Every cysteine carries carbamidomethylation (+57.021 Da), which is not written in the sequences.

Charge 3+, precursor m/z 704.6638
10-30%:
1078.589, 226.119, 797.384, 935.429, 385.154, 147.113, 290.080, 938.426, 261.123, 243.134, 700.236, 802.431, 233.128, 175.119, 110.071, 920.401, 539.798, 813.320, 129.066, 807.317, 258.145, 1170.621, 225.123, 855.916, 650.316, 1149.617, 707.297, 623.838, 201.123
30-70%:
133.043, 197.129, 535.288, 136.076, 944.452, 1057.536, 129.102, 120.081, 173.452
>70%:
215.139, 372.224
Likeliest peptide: EICEESGHILFFDYPQK
Conf.: almost certain, 99%
Could also be: none found
Formula: C96H138N22O30S; Theoretical neutral mass: 2110.9670 Da; Mass error: +1.2 ppm; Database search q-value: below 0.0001; Protein's organism: Sulfurospirillum multivorans; Observed mass: 2110.970 Da; Residues whose order the peaks leave open: E1-I2, C3-H8, P15-Q16
Interpreted peaks: 110.071 is H immonium, 120.081 is F immonium, 129.102 is y1-H2O, 133.043 is C(cam) immonium, 136.076 is Y immonium, 147.113 is y1, 215.139 is a2, 225.123 is b2-H2O, 226.119 is int PQ, 233.128 is int YP-CO, 243.134 is b2, 258.145 is y2-NH3, 261.123 is int YP, 290.080 is int CE, 372.224 is y3, 385.154 is b3-H2O, 535.288 is y4, 650.316 is y5, 797.384 is y6, 935.429 is y15++, 944.452 is y7, 1057.536 is y8, 1170.621 is y9

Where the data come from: Species in the dataset: Sulfurospirillum multivorans and Sulfurospirillum cavolei NBRC 109482. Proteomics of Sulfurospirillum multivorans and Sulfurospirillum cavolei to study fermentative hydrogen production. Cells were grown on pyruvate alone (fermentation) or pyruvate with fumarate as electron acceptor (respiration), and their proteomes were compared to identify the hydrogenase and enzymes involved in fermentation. Conditions of this sample: material: cells; extract: crude extract, short SDS gel cleanup. Proteins were cut into peptides with trypsin. Fragmentation was carried out by HCD, with Orbitrap Fusion as the instrument.